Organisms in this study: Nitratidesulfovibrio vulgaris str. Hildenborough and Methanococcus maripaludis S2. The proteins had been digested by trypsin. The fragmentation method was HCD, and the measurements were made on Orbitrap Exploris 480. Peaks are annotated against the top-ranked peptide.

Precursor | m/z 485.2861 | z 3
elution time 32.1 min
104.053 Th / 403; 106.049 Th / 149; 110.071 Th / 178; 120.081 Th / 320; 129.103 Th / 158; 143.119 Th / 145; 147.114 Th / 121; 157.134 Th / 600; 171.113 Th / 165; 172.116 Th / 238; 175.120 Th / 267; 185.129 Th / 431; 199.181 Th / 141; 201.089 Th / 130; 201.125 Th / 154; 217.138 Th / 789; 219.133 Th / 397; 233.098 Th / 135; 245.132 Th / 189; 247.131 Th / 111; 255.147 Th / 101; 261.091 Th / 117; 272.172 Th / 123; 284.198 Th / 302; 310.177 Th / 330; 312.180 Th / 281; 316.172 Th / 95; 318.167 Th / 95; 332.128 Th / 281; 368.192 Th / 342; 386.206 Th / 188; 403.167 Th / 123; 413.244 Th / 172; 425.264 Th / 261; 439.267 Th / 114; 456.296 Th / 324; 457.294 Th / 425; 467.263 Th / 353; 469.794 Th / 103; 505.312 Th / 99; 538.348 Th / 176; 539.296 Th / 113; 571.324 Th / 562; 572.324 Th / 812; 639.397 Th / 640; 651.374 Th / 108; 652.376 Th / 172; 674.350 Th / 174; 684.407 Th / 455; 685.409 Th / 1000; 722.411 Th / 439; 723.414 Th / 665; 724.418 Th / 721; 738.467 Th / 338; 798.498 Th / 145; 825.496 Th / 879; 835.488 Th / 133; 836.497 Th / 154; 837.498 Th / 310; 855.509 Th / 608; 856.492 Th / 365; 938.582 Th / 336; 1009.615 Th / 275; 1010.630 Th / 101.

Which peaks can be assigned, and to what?
104.053 [imm. M] | 110.071 [imm. H] | 157.134 [a2] | 175.120 [y1] | 185.129 [b2] | 312.180 [y2] | 316.172 [int(MAL)] | 332.128 [int(AEM)] | 403.167 [int(AEMA)] | 425.264 [y3] | 469.794 [y8++] | 505.312 [y9++] | 538.348 [y4] | 639.397 [y5] | 738.467 [y6] | 825.496 [y7] | 938.582 [y8] | 1009.615 [y9]

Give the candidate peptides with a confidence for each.
LAEMALSVTLLHR
Reliability: 0.90
Likely also present: LGIIDALPR (2+, m/z 484.30): 171.113 [b2] | 272.172 [y2] | 284.198 [b3] | 456.296 [y4] | 571.324 [y5] | 684.407 [y6]